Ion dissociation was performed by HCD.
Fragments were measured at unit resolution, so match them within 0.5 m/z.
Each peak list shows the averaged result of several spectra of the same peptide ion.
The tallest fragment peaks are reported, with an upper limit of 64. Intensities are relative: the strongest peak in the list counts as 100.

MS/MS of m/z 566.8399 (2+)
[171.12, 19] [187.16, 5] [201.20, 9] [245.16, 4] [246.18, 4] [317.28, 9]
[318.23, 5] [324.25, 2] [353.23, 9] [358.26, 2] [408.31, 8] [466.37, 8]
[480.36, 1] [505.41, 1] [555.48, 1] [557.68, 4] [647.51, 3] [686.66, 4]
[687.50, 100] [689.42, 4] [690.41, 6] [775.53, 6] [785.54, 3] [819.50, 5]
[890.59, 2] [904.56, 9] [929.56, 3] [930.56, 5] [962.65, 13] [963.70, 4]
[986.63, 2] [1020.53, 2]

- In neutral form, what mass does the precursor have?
  1131.665 Da, calculated as (m/z − 1.00728) × 2.

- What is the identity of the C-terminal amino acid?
  Lysine (K).

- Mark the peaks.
    171.12 b2
  187.16 y2-NH3
  245.16 y5 2+
  317.28 y3
  318.23 b3
  358.26 b7 2+
  408.31 y8 2+
  687.50 y7
  929.56 b9
  962.65 y9
  963.70 y9 iso1
  986.63 b10

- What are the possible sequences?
  VAFKPTATIGK, probability 99%

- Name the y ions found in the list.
  y3, y5, y7, y8 and y9.

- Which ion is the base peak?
  The identity of the m/z 687.50 peak is y7: the last 7 residues (PTATIGK), charge 1+.